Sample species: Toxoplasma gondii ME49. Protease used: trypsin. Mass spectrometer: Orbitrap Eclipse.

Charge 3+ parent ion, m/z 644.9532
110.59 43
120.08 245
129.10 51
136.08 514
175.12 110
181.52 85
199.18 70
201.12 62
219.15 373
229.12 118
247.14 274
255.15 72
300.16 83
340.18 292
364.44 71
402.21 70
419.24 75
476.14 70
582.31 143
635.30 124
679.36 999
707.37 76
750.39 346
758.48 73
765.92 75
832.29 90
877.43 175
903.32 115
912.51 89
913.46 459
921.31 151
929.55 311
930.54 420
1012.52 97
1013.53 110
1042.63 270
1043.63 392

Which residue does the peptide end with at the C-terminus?
Arginine, written R.

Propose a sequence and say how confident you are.
  DC(cam)AEETSGAVYAPYFPR [almost certain]

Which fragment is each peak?
mz,ion
120.08,imm(F)
136.08,imm(Y)
175.12,y1
255.15,y2-NH3
340.18,y5²⁺
402.21,y3-NH3
419.24,y3
476.14,b4
582.31,y4
679.36,y5
750.39,y6
832.29,b8-H2O
903.32,b9-H2O
913.46,y7
921.31,b9
1012.52,y8
1013.53,y8 13C

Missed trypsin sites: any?
There are none.